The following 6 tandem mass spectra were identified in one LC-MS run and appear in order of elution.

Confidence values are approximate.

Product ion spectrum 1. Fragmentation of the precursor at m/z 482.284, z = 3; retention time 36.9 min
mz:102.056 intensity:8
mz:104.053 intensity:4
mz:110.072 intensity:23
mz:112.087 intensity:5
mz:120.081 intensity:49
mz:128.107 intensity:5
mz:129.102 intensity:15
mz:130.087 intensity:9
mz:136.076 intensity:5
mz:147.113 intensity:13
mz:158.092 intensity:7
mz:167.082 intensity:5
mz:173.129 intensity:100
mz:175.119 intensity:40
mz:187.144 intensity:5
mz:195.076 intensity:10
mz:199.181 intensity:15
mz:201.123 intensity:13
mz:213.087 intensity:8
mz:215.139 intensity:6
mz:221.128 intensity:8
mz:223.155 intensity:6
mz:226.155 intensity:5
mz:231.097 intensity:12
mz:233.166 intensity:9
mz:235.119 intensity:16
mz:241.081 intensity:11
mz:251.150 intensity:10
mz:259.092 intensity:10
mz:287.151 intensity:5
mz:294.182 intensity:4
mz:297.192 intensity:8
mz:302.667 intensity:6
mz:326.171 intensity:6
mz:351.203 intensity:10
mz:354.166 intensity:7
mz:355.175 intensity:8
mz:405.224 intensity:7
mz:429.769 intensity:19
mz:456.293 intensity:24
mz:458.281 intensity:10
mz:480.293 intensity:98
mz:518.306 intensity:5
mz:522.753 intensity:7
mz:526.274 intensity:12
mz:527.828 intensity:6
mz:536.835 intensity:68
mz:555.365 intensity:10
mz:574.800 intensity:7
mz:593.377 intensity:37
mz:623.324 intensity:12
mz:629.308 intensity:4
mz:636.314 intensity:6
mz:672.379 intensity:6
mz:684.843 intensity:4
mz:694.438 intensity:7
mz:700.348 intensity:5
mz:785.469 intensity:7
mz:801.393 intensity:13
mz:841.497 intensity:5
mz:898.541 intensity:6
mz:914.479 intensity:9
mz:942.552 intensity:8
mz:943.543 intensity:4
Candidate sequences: {"EEIITFRVPALR via the M+1 peak": 0.99}
From protein: Glutathione S transferase (EmuJ_000685900, A0A068Y7Y4)
Taxon: Echinococcus multilocularis
Annotation:
mz:102.056 intensity:8 ion:a1
mz:104.053 intensity:4 ion:unknown
mz:110.072 intensity:23 ion:unknown
mz:112.087 intensity:5 ion:imm(R-NH3)
mz:120.081 intensity:49 ion:imm(F)
mz:128.107 intensity:5 ion:unknown
mz:129.102 intensity:15 ion:unknown
mz:130.087 intensity:9 ion:unknown
mz:136.076 intensity:5 ion:unknown
mz:147.113 intensity:13 ion:unknown
mz:158.092 intensity:7 ion:y1-NH3
mz:167.082 intensity:5 ion:unknown
mz:173.129 intensity:100 ion:unknown
mz:175.119 intensity:40 ion:y1
mz:187.144 intensity:5 ion:internal IT-CO
mz:195.076 intensity:10 ion:unknown
mz:199.181 intensity:15 ion:unknown
mz:201.123 intensity:13 ion:unknown
mz:213.087 intensity:8 ion:unknown
mz:215.139 intensity:6 ion:internal IT
mz:221.128 intensity:8 ion:unknown
mz:223.155 intensity:6 ion:unknown
mz:226.155 intensity:5 ion:unknown
mz:231.097 intensity:12 ion:a2
mz:233.166 intensity:9 ion:unknown
mz:235.119 intensity:16 ion:unknown
mz:241.081 intensity:11 ion:b2-H2O
mz:251.150 intensity:10 ion:unknown
mz:259.092 intensity:10 ion:b2
mz:287.151 intensity:5 ion:unknown
mz:294.182 intensity:4 ion:unknown
mz:297.192 intensity:8 ion:unknown
mz:302.667 intensity:6 ion:unknown
mz:326.171 intensity:6 ion:unknown
mz:351.203 intensity:10 ion:unknown
mz:354.166 intensity:7 ion:b3-H2O
mz:355.175 intensity:8 ion:unknown
mz:405.224 intensity:7 ion:internal TFR
mz:429.769 intensity:19 ion:y7++
mz:456.293 intensity:24 ion:y4
mz:458.281 intensity:10 ion:unknown
mz:480.293 intensity:98 ion:y8++
mz:518.306 intensity:5 ion:internal ITFR
mz:522.753 intensity:7 ion:unknown
mz:526.274 intensity:12 ion:unknown
mz:527.828 intensity:6 ion:y9-H2O++
mz:536.835 intensity:68 ion:y9++
mz:555.365 intensity:10 ion:y5
mz:574.800 intensity:7 ion:unknown
mz:593.377 intensity:37 ion:y10++
mz:623.324 intensity:12 ion:unknown
mz:629.308 intensity:4 ion:unknown
mz:636.314 intensity:6 ion:unknown
mz:672.379 intensity:6 ion:unknown
mz:684.843 intensity:4 ion:unknown
mz:694.438 intensity:7 ion:y6-NH3
mz:700.348 intensity:5 ion:unknown
mz:785.469 intensity:7 ion:unknown
mz:801.393 intensity:13 ion:unknown
mz:841.497 intensity:5 ion:y7-NH3
mz:898.541 intensity:6 ion:unknown
mz:914.479 intensity:9 ion:unknown
mz:942.552 intensity:8 ion:y8-NH3
mz:943.543 intensity:4 ion:unknown

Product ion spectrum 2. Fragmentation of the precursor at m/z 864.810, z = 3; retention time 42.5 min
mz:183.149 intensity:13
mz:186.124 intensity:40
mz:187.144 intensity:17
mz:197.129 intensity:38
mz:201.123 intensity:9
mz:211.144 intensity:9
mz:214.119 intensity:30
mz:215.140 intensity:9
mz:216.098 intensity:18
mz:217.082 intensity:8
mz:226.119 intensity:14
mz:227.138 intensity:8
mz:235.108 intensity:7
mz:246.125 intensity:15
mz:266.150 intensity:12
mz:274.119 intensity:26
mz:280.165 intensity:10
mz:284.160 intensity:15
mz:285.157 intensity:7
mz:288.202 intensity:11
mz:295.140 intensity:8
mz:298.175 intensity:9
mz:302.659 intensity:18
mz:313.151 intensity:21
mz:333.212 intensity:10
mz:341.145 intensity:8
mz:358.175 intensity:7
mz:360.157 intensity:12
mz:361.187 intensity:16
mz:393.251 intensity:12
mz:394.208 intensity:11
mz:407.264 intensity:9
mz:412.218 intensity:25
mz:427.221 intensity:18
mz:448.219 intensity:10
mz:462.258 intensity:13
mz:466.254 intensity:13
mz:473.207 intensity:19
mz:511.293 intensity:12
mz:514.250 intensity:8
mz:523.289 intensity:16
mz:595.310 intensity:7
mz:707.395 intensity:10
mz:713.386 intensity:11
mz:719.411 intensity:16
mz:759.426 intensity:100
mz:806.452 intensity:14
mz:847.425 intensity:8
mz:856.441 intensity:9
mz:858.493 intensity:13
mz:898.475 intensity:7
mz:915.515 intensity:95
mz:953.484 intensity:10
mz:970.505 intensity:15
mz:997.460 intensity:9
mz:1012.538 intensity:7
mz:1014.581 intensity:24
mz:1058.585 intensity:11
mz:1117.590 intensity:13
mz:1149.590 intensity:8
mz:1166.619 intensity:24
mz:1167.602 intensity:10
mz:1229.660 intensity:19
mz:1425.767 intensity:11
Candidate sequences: {"NVFSPQSPLPVPVSQVGVPTVESVK via the M+1 peak": 0.99}
From protein: Endonuclease (EmuJ_000100500, A0A087VYH6)
Taxon: Echinococcus multilocularis
Annotation:
mz:183.149 intensity:13 ion:internal PL-CO
mz:186.124 intensity:40 ion:a2
mz:187.144 intensity:17 ion:unknown
mz:197.129 intensity:38 ion:internal PV
mz:201.123 intensity:9 ion:internal TV
mz:211.144 intensity:9 ion:internal PL
mz:214.119 intensity:30 ion:b2
mz:215.140 intensity:9 ion:unknown
mz:216.098 intensity:18 ion:internal QS
mz:217.082 intensity:8 ion:internal ES
mz:226.119 intensity:14 ion:internal PQ
mz:227.138 intensity:8 ion:unknown
mz:235.108 intensity:7 ion:internal FS
mz:246.125 intensity:15 ion:unknown
mz:266.150 intensity:12 ion:internal PVS-H2O
mz:274.119 intensity:26 ion:unknown
mz:280.165 intensity:10 ion:internal SPL-H2O
mz:284.160 intensity:15 ion:internal PVS
mz:285.157 intensity:7 ion:internal QVG
mz:288.202 intensity:11 ion:unknown
mz:295.140 intensity:8 ion:internal SPQ-H2O
mz:298.175 intensity:9 ion:internal SPL
mz:302.659 intensity:18 ion:unknown
mz:313.151 intensity:21 ion:internal SPQ
mz:333.212 intensity:10 ion:y3
mz:341.145 intensity:8 ion:unknown
mz:358.175 intensity:7 ion:unknown
mz:360.157 intensity:12 ion:unknown
mz:361.187 intensity:16 ion:b3
mz:393.251 intensity:12 ion:internal PVPV
mz:394.208 intensity:11 ion:unknown
mz:407.264 intensity:9 ion:internal PLPV
mz:412.218 intensity:25 ion:internal PVSQ
mz:427.221 intensity:18 ion:internal PTVE
mz:448.219 intensity:10 ion:b4
mz:462.258 intensity:13 ion:y4
mz:466.254 intensity:13 ion:unknown
mz:473.207 intensity:19 ion:unknown
mz:511.293 intensity:12 ion:unknown
mz:514.250 intensity:8 ion:internal PTVES
mz:523.289 intensity:16 ion:internal PQSPL
mz:595.310 intensity:7 ion:unknown
mz:707.395 intensity:10 ion:unknown
mz:713.386 intensity:11 ion:unknown
mz:719.411 intensity:16 ion:unknown
mz:759.426 intensity:100 ion:y7
mz:806.452 intensity:14 ion:unknown
mz:847.425 intensity:8 ion:unknown
mz:856.441 intensity:9 ion:unknown
mz:858.493 intensity:13 ion:y8
mz:898.475 intensity:7 ion:unknown
mz:915.515 intensity:95 ion:y9
mz:953.484 intensity:10 ion:unknown
mz:970.505 intensity:15 ion:b9
mz:997.460 intensity:9 ion:unknown
mz:1012.538 intensity:7 ion:unknown
mz:1014.581 intensity:24 ion:y10
mz:1058.585 intensity:11 ion:unknown
mz:1117.590 intensity:13 ion:unknown
mz:1149.590 intensity:8 ion:b11-NH3
mz:1166.619 intensity:24 ion:b11
mz:1167.602 intensity:10 ion:unknown
mz:1229.660 intensity:19 ion:y12
mz:1425.767 intensity:11 ion:unknown

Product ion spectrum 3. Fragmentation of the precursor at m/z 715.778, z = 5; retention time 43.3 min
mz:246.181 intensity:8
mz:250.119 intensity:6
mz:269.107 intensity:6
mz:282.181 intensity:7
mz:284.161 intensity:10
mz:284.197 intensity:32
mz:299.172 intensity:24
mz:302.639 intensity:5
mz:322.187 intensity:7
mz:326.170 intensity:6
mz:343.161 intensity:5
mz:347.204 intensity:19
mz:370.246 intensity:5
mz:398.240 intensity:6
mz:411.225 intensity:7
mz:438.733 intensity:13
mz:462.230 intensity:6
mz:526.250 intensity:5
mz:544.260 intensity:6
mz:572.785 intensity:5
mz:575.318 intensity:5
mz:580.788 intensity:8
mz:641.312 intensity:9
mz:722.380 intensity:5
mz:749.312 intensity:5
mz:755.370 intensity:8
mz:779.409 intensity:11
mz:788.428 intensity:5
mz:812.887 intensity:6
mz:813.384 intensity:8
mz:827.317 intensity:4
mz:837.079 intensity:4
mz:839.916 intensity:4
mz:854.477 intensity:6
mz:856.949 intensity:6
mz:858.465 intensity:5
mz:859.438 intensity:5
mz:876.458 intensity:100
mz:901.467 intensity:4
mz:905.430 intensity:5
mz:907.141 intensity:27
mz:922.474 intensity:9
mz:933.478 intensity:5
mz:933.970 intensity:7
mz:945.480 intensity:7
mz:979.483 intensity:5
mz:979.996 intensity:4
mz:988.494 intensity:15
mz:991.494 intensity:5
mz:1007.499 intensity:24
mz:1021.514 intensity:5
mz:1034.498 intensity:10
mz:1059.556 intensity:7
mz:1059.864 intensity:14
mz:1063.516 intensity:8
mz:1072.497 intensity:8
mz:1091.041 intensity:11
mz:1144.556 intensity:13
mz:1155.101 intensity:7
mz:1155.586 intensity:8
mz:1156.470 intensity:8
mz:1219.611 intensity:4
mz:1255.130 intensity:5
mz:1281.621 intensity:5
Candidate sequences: {"VIAINVEDPLAEKLSDIKDVEHHMPGFLDATR via the M+2 peak": 0.98}
From protein: Inorganic pyrophosphatase (EmuJ_000487400, A0A068Y611)
Taxon: Echinococcus multilocularis
Annotation:
mz:246.181 intensity:8 ion:unknown
mz:250.119 intensity:6 ion:unknown
mz:269.107 intensity:6 ion:internal HM
mz:282.181 intensity:7 ion:internal PLA
mz:284.161 intensity:10 ion:unknown
mz:284.197 intensity:32 ion:b3
mz:299.172 intensity:24 ion:internal AIN
mz:302.639 intensity:5 ion:unknown
mz:322.187 intensity:7 ion:unknown
mz:326.170 intensity:6 ion:internal DPL
mz:343.161 intensity:5 ion:internal NVE
mz:347.204 intensity:19 ion:y3
mz:370.246 intensity:5 ion:unknown
mz:398.240 intensity:6 ion:internal AINV
mz:411.225 intensity:7 ion:internal PLAE
mz:438.733 intensity:13 ion:y8++
mz:462.230 intensity:6 ion:y4
mz:526.250 intensity:5 ion:unknown
mz:544.260 intensity:6 ion:unknown
mz:572.785 intensity:5 ion:y10++
mz:575.318 intensity:5 ion:y5
mz:580.788 intensity:8 ion:unknown
mz:641.312 intensity:9 ion:y11++
mz:722.380 intensity:5 ion:y6
mz:749.312 intensity:5 ion:unknown
mz:755.370 intensity:8 ion:y13++
mz:779.409 intensity:11 ion:y7
mz:788.428 intensity:5 ion:b15-NH3++
mz:812.887 intensity:6 ion:y14++
mz:813.384 intensity:8 ion:y14++ iso1
mz:827.317 intensity:4 ion:unknown
mz:837.079 intensity:4 ion:y22+++
mz:839.916 intensity:4 ion:unknown
mz:854.477 intensity:6 ion:unknown
mz:856.949 intensity:6 ion:unknown
mz:858.465 intensity:5 ion:unknown
mz:859.438 intensity:5 ion:y8-NH3
mz:876.458 intensity:100 ion:y8
mz:901.467 intensity:4 ion:unknown
mz:905.430 intensity:5 ion:unknown
mz:907.141 intensity:27 ion:y24+++
mz:922.474 intensity:9 ion:unknown
mz:933.478 intensity:5 ion:y16++
mz:933.970 intensity:7 ion:unknown
mz:945.480 intensity:7 ion:y25+++
mz:979.483 intensity:5 ion:unknown
mz:979.996 intensity:4 ion:unknown
mz:988.494 intensity:15 ion:y26+++
mz:991.494 intensity:5 ion:unknown
mz:1007.499 intensity:24 ion:y9
mz:1021.514 intensity:5 ion:y27+++
mz:1034.498 intensity:10 ion:y18++
mz:1059.556 intensity:7 ion:unknown
mz:1059.864 intensity:14 ion:unknown
mz:1063.516 intensity:8 ion:unknown
mz:1072.497 intensity:8 ion:unknown
mz:1091.041 intensity:11 ion:y19++
mz:1144.556 intensity:13 ion:y10
mz:1155.101 intensity:7 ion:y20++
mz:1155.586 intensity:8 ion:unknown
mz:1156.470 intensity:8 ion:unknown
mz:1219.611 intensity:4 ion:y21++
mz:1255.130 intensity:5 ion:y22++
mz:1281.621 intensity:5 ion:y11

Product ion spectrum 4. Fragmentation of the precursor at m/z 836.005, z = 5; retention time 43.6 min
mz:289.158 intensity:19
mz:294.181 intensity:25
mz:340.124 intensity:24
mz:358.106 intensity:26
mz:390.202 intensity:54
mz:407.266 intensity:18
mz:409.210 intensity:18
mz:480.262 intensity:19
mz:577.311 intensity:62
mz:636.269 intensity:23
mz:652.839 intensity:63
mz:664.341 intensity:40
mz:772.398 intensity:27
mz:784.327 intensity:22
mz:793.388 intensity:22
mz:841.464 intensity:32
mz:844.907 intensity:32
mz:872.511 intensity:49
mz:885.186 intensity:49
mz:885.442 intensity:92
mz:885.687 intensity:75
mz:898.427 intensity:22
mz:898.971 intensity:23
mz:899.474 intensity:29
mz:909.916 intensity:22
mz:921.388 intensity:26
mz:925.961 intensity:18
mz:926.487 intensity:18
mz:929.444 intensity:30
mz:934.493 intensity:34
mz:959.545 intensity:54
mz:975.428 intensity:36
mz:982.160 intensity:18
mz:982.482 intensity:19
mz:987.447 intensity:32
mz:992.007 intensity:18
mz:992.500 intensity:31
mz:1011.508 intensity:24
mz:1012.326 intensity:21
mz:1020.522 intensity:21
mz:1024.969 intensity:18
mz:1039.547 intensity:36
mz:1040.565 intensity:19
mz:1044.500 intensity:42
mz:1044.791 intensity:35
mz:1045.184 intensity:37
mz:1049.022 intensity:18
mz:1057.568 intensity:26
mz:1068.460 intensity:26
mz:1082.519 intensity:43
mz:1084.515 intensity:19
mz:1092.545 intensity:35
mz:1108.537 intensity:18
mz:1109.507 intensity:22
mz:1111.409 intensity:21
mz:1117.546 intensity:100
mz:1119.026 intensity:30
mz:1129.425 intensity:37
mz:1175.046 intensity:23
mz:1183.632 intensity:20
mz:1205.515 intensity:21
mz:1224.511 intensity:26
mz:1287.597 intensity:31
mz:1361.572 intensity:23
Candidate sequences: {"IFEMDPPVLGMGTLVSHDPYGIDLKLEHFHC[Carbamidomethyl]YNEAK via the M+3 peak": 0.90}
From protein: Ester hydrolase C11orf54 (EmuJ_000699900, A0A068Y3Y1)
Taxon: Echinococcus multilocularis
Annotation:
mz:289.158 intensity:19 ion:unknown
mz:294.181 intensity:25 ion:internal PPV
mz:340.124 intensity:24 ion:internal SHD
mz:358.106 intensity:26 ion:unknown
mz:390.202 intensity:54 ion:b3
mz:407.266 intensity:18 ion:internal PPVL
mz:409.210 intensity:18 ion:internal DPPV
mz:480.262 intensity:19 ion:unknown
mz:577.311 intensity:62 ion:unknown
mz:636.269 intensity:23 ion:b5
mz:652.839 intensity:63 ion:unknown
mz:664.341 intensity:40 ion:unknown
mz:772.398 intensity:27 ion:unknown
mz:784.327 intensity:22 ion:y6
mz:793.388 intensity:22 ion:unknown
mz:841.464 intensity:32 ion:unknown
mz:844.907 intensity:32 ion:y13++
mz:872.511 intensity:49 ion:unknown
mz:885.186 intensity:49 ion:unknown
mz:885.442 intensity:92 ion:unknown
mz:885.687 intensity:75 ion:unknown
mz:898.427 intensity:22 ion:unknown
mz:898.971 intensity:23 ion:unknown
mz:899.474 intensity:29 ion:unknown
mz:909.916 intensity:22 ion:unknown
mz:921.388 intensity:26 ion:y7
mz:925.961 intensity:18 ion:unknown
mz:926.487 intensity:18 ion:unknown
mz:929.444 intensity:30 ion:b8
mz:934.493 intensity:34 ion:unknown
mz:959.545 intensity:54 ion:unknown
mz:975.428 intensity:36 ion:unknown
mz:982.160 intensity:18 ion:unknown
mz:982.482 intensity:19 ion:unknown
mz:987.447 intensity:32 ion:unknown
mz:992.007 intensity:18 ion:unknown
mz:992.500 intensity:31 ion:unknown
mz:1011.508 intensity:24 ion:unknown
mz:1012.326 intensity:21 ion:unknown
mz:1020.522 intensity:21 ion:unknown
mz:1024.969 intensity:18 ion:unknown
mz:1039.547 intensity:36 ion:unknown
mz:1040.565 intensity:19 ion:unknown
mz:1044.500 intensity:42 ion:y27+++
mz:1044.791 intensity:35 ion:unknown
mz:1045.184 intensity:37 ion:unknown
mz:1049.022 intensity:18 ion:unknown
mz:1057.568 intensity:26 ion:unknown
mz:1068.460 intensity:26 ion:y8
mz:1082.519 intensity:43 ion:unknown
mz:1084.515 intensity:19 ion:unknown
mz:1092.545 intensity:35 ion:unknown
mz:1108.537 intensity:18 ion:y18-H2O++
mz:1109.507 intensity:22 ion:unknown
mz:1111.409 intensity:21 ion:unknown
mz:1117.546 intensity:100 ion:y18++
mz:1119.026 intensity:30 ion:unknown
mz:1129.425 intensity:37 ion:unknown
mz:1175.046 intensity:23 ion:y19++
mz:1183.632 intensity:20 ion:unknown
mz:1205.515 intensity:21 ion:y9
mz:1224.511 intensity:26 ion:unknown
mz:1287.597 intensity:31 ion:b12
mz:1361.572 intensity:23 ion:unknown

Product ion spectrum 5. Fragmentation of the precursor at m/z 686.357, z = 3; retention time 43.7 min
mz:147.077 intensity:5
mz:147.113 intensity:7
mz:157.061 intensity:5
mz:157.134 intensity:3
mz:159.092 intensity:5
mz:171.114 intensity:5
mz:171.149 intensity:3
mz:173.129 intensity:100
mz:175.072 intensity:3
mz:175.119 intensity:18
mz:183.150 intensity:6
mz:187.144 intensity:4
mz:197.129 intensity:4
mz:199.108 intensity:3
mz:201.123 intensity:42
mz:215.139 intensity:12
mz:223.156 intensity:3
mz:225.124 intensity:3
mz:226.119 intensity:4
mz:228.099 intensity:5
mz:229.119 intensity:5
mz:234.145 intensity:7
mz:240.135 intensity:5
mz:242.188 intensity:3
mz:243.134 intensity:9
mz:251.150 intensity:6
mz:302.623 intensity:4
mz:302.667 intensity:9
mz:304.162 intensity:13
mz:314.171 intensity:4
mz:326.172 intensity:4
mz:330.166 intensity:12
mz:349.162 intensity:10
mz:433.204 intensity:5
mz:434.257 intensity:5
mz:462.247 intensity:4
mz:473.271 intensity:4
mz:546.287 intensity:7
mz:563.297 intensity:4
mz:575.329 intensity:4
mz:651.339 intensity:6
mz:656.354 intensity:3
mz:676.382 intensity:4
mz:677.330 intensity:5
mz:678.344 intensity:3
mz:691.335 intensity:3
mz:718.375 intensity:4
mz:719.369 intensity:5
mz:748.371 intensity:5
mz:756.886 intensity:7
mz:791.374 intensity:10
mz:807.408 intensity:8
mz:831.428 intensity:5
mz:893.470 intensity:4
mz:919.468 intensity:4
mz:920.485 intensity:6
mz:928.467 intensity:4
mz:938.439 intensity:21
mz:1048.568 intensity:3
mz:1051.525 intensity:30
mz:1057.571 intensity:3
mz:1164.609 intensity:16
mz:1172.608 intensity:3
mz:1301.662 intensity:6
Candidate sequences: {"SLELTPNHLLFNMIEER via the M+1 peak": 0.99}
From protein: FCH domain only protein 2 (EmuJ_001098700, A0A068YF84)
Taxon: Echinococcus multilocularis
Annotation:
mz:147.077 intensity:5 ion:unknown
mz:147.113 intensity:7 ion:unknown
mz:157.061 intensity:5 ion:unknown
mz:157.134 intensity:3 ion:unknown
mz:159.092 intensity:5 ion:unknown
mz:171.114 intensity:5 ion:internal TP-CO
mz:171.149 intensity:3 ion:unknown
mz:173.129 intensity:100 ion:a2
mz:175.072 intensity:3 ion:unknown
mz:175.119 intensity:18 ion:y1
mz:183.150 intensity:6 ion:unknown
mz:187.144 intensity:4 ion:internal LT-CO
mz:197.129 intensity:4 ion:internal LT-H2O
mz:199.108 intensity:3 ion:internal TP
mz:201.123 intensity:42 ion:b2
mz:215.139 intensity:12 ion:internal LT
mz:223.156 intensity:3 ion:internal HL-CO
mz:225.124 intensity:3 ion:internal LE-H2O
mz:226.119 intensity:4 ion:unknown
mz:228.099 intensity:5 ion:unknown
mz:229.119 intensity:5 ion:unknown
mz:234.145 intensity:7 ion:unknown
mz:240.135 intensity:5 ion:unknown
mz:242.188 intensity:3 ion:unknown
mz:243.134 intensity:9 ion:internal LE
mz:251.150 intensity:6 ion:internal HL
mz:302.623 intensity:4 ion:unknown
mz:302.667 intensity:9 ion:unknown
mz:304.162 intensity:13 ion:y2
mz:314.171 intensity:4 ion:unknown
mz:326.172 intensity:4 ion:unknown
mz:330.166 intensity:12 ion:b3
mz:349.162 intensity:10 ion:internal PNH
mz:433.204 intensity:5 ion:y3
mz:434.257 intensity:5 ion:unknown
mz:462.247 intensity:4 ion:internal PNHL
mz:473.271 intensity:4 ion:unknown
mz:546.287 intensity:7 ion:y4
mz:563.297 intensity:4 ion:unknown
mz:575.329 intensity:4 ion:internal PNHLL
mz:651.339 intensity:6 ion:y10++
mz:656.354 intensity:3 ion:unknown
mz:676.382 intensity:4 ion:unknown
mz:677.330 intensity:5 ion:y5
mz:678.344 intensity:3 ion:unknown
mz:691.335 intensity:3 ion:unknown
mz:718.375 intensity:4 ion:unknown
mz:719.369 intensity:5 ion:unknown
mz:748.371 intensity:5 ion:y12-NH3++
mz:756.886 intensity:7 ion:y12++
mz:791.374 intensity:10 ion:y6
mz:807.408 intensity:8 ion:y13++
mz:831.428 intensity:5 ion:unknown
mz:893.470 intensity:4 ion:unknown
mz:919.468 intensity:4 ion:y15-H2O++
mz:920.485 intensity:6 ion:unknown
mz:928.467 intensity:4 ion:y15++
mz:938.439 intensity:21 ion:y7
mz:1048.568 intensity:3 ion:unknown
mz:1051.525 intensity:30 ion:y8
mz:1057.571 intensity:3 ion:unknown
mz:1164.609 intensity:16 ion:y9
mz:1172.608 intensity:3 ion:unknown
mz:1301.662 intensity:6 ion:y10

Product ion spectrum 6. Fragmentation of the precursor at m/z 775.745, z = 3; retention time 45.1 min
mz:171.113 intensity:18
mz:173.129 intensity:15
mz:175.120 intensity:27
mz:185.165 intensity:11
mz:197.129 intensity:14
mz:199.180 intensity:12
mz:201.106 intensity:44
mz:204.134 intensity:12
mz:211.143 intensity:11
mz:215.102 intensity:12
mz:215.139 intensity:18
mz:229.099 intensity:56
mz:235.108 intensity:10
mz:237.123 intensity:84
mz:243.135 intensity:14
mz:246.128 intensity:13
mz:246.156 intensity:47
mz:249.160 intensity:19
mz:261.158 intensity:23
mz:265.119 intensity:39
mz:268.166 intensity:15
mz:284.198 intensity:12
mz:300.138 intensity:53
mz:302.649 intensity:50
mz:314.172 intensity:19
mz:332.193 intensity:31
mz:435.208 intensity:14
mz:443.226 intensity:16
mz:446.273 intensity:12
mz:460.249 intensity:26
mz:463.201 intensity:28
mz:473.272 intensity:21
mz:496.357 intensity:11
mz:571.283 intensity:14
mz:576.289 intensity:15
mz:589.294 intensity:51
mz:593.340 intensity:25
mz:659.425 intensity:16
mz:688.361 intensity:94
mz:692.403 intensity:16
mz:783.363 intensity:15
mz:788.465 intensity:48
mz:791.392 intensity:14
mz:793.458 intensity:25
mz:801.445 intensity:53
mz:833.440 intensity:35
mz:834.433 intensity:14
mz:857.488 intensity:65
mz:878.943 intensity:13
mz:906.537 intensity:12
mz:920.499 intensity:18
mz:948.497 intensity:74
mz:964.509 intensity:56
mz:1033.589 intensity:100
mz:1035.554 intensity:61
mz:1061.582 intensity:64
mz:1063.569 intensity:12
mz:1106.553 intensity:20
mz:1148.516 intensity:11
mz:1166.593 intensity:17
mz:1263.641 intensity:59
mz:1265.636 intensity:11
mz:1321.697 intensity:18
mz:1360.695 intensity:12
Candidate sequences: {"LRLLYEC[Carbamidomethyl]IPMAYIVEQAGGK via the M+1 peak": 0.99}
Annotation:
mz:171.113 intensity:18 ion:unknown
mz:173.129 intensity:15 ion:unknown
mz:175.120 intensity:27 ion:unknown
mz:185.165 intensity:11 ion:unknown
mz:197.129 intensity:14 ion:unknown
mz:199.180 intensity:12 ion:unknown
mz:201.106 intensity:44 ion:unknown
mz:204.134 intensity:12 ion:y2
mz:211.143 intensity:11 ion:unknown
mz:215.102 intensity:12 ion:unknown
mz:215.139 intensity:18 ion:unknown
mz:229.099 intensity:56 ion:unknown
mz:235.108 intensity:10 ion:unknown
mz:237.123 intensity:84 ion:unknown
mz:243.135 intensity:14 ion:unknown
mz:246.128 intensity:13 ion:unknown
mz:246.156 intensity:47 ion:unknown
mz:249.160 intensity:19 ion:unknown
mz:261.158 intensity:23 ion:y3
mz:265.119 intensity:39 ion:unknown
mz:268.166 intensity:15 ion:unknown
mz:284.198 intensity:12 ion:unknown
mz:300.138 intensity:53 ion:internal PMA
mz:302.649 intensity:50 ion:unknown
mz:314.172 intensity:19 ion:unknown
mz:332.193 intensity:31 ion:y4
mz:435.208 intensity:14 ion:unknown
mz:443.226 intensity:16 ion:y5-NH3
mz:446.273 intensity:12 ion:unknown
mz:460.249 intensity:26 ion:y5
mz:463.201 intensity:28 ion:internal PMAY
mz:473.272 intensity:21 ion:unknown
mz:496.357 intensity:11 ion:b4
mz:571.283 intensity:14 ion:y6-H2O
mz:576.289 intensity:15 ion:internal PMAYI
mz:589.294 intensity:51 ion:y6
mz:593.340 intensity:25 ion:unknown
mz:659.425 intensity:16 ion:b5
mz:688.361 intensity:94 ion:y7
mz:692.403 intensity:16 ion:unknown
mz:783.363 intensity:15 ion:unknown
mz:788.465 intensity:48 ion:b6
mz:791.392 intensity:14 ion:unknown
mz:793.458 intensity:25 ion:unknown
mz:801.445 intensity:53 ion:y8
mz:833.440 intensity:35 ion:unknown
mz:834.433 intensity:14 ion:unknown
mz:857.488 intensity:65 ion:unknown
mz:878.943 intensity:13 ion:unknown
mz:906.537 intensity:12 ion:unknown
mz:920.499 intensity:18 ion:a7
mz:948.497 intensity:74 ion:b7
mz:964.509 intensity:56 ion:y9
mz:1033.589 intensity:100 ion:a8
mz:1035.554 intensity:61 ion:y10
mz:1061.582 intensity:64 ion:b8
mz:1063.569 intensity:12 ion:unknown
mz:1106.553 intensity:20 ion:unknown
mz:1148.516 intensity:11 ion:unknown
mz:1166.593 intensity:17 ion:y11
mz:1263.641 intensity:59 ion:y12
mz:1265.636 intensity:11 ion:unknown
mz:1321.697 intensity:18 ion:unknown
mz:1360.695 intensity:12 ion:unknown

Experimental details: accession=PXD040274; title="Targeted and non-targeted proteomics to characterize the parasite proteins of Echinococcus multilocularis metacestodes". Source organism: Echinococcus multilocularis. The sample: material: metacestode vesicle tissue; method: nanoLC C18, Q Exactive, data-dependent label-free. The protease here was trypsin. Precursors were fragmented using HCD.